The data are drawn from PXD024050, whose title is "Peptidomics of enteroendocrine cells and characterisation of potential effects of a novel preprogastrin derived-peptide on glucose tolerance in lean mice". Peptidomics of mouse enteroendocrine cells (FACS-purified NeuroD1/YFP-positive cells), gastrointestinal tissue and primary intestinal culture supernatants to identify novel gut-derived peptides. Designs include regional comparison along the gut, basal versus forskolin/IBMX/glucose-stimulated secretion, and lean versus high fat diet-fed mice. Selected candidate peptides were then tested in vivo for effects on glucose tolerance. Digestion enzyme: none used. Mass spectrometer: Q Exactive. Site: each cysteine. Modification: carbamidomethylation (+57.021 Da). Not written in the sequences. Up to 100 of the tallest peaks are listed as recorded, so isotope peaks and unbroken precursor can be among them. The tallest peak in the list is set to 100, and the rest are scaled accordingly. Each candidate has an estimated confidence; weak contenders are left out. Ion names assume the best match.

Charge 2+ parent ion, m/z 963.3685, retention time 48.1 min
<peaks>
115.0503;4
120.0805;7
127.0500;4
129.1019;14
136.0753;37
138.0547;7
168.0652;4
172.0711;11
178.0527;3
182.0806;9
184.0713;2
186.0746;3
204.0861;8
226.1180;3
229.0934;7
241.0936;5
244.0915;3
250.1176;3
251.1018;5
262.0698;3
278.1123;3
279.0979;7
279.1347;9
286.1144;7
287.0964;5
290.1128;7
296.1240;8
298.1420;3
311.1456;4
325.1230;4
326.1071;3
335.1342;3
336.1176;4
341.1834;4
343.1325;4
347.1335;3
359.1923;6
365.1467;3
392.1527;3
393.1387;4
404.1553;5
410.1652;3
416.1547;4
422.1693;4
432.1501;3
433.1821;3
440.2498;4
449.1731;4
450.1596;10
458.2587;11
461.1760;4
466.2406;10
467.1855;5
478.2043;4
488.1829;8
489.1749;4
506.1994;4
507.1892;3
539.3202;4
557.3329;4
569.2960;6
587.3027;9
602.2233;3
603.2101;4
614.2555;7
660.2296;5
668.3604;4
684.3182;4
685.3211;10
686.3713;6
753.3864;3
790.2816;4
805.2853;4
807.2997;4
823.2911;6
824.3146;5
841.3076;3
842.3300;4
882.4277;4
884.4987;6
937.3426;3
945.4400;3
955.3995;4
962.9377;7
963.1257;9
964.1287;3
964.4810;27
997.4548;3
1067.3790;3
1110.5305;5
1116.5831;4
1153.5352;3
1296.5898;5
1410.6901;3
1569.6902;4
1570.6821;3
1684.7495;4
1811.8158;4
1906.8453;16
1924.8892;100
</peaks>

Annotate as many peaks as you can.
182.0806 (y1 +Y); 296.1240 (y2 +N); 410.1652 (y4 +GG); 467.1855 (y5 +G); 614.2555 (y6 +F); 842.3300 (y9 +GGN); 115.0503 (b2 +GG); 172.0711 (b3 +G); 229.0934 (b4 +G); 286.1144 (b5 +G); 343.1325 (b6 +G); 506.1994 (b7 +Y); 841.3076 (b10 +DGY); 278.1123 (y2-H2O); 279.0979 (y2-NH3); 335.1342 (y3-H2O); 336.1176 (y3-NH3); 392.1527 (y4-H2O); 393.1387 (y4-NH3); 450.1596 (y5-NH3); 325.1230 (b6-H2O); 488.1829 (b7-H2O); 603.2101 (b8-H2O); 660.2296 (b9-H2O); 823.2911 (b10-H2O); 937.3426 (b11-H2O); 1067.3790 (b12-NH3); 478.2043 (a7); 244.0915 (internal EGG); 120.0805 (imm(F)); 136.0753 (imm(Y))

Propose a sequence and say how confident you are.
  GGGGGGYDGYNEGGNFGGGNY [99%]